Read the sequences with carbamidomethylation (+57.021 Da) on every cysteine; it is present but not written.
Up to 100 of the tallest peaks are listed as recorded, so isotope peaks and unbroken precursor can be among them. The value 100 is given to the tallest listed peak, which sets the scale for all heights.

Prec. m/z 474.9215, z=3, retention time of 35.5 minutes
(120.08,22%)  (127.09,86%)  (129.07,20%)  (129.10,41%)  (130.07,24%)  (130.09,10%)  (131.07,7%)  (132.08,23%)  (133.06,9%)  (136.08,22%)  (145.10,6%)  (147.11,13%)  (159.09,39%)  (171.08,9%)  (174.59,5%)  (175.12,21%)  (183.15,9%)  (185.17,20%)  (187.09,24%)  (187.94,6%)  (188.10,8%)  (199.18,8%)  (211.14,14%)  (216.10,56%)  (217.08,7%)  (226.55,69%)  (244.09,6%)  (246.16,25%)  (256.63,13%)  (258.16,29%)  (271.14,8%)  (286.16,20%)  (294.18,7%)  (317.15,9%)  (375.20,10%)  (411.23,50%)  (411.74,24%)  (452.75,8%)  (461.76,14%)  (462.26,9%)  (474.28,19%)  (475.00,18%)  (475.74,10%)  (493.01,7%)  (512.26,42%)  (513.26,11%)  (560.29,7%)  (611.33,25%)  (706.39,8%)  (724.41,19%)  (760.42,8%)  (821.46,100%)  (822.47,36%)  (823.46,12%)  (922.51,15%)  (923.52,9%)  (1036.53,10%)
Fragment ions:
mz,ion
175.12,y1
246.16,y2
375.20,y3
188.10,y3²⁺
512.26,y4
256.63,y4²⁺
611.33,y5
724.41,y6
821.46,y7
411.23,y7²⁺
922.51,y8
461.76,y8²⁺
286.16,b2
452.75,y8-H2O²⁺
258.16,a2
183.15,PL-CO internal
211.14,PL internal
216.10,TN internal
317.15,TNT internal
159.09,imm. W
411.74,y7²⁺ 13C
462.26,y8²⁺ 13C
513.26,y4 13C
822.47,y7 13C
823.46,y7 13C2
923.52,y8 13C
Rank 1: VWTNTPLVHEAR (99%)
PTMs: none
Molecular formula: C64H99N19O18
Calculated mass: 1421.7415 Da
Precursor error: +0.8 ppm
Intensity explained: 54%
Bond coverage: 9 of 11
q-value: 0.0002
Measured neutral mass: 1421.743 Da
Order taken from the database: V1-W2, T3-N4

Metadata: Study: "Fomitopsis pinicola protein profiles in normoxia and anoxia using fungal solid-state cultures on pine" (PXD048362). Organism of origin: Fomitopsis pinicola. The peptides come from proteins digested with trypsin. Acquisition instrument: Orbitrap Exploris 480.